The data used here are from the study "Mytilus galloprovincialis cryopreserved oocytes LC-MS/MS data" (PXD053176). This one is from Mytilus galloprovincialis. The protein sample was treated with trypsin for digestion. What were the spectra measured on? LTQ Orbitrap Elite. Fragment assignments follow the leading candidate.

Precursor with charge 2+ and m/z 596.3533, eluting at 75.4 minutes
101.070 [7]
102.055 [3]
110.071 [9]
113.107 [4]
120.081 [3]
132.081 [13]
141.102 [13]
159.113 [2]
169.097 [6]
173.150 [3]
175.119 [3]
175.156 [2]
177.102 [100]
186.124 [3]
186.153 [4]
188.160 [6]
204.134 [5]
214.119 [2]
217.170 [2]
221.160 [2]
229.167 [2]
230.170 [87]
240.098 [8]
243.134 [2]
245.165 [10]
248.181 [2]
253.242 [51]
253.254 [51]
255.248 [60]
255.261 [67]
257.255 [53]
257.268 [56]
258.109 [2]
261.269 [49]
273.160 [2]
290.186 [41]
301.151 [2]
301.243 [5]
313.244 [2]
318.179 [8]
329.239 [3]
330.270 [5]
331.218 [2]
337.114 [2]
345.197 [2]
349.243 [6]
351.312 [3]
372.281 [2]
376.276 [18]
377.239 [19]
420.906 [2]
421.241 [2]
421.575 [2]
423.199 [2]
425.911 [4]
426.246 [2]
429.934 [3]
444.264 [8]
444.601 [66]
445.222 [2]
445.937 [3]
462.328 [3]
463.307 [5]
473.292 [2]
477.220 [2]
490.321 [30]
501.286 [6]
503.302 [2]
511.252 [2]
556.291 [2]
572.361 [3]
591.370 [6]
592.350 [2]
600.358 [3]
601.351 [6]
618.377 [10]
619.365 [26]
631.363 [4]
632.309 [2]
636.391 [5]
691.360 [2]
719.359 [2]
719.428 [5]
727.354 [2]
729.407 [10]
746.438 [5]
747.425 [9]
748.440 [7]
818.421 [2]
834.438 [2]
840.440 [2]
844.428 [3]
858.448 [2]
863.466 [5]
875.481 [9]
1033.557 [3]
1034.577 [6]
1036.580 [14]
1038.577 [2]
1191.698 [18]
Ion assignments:
m/z 376.276: y1 +K(tmt)
m/z 463.307: y2 +S
m/z 592.350: y3 +E
m/z 748.440: y5 +GV
m/z 863.466: y6 +D
m/z 329.239: b1 +(tmt)-V
m/z 444.264: b2 +D
m/z 501.286: b3 +G
m/z 600.358: b4 +V
m/z 301.243: a1
m/z 473.292: a3
m/z 572.361: a4
m/z 1191.698: parent
m/z 102.055: imm(E)
m/z 230.170: tag ion
Peptide call: (tmt)-VDGVESK(tmt) (fairly high)
PTMs: a TMT 6/10/11-plex tag on the N-terminus and a TMT 6/10/11-plex tag on K7; Precursor error: +0.7 ppm; Matched intensity: 15%; Cleavages seen: 6 of 6; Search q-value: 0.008; Neutral mass: 1190.692 Da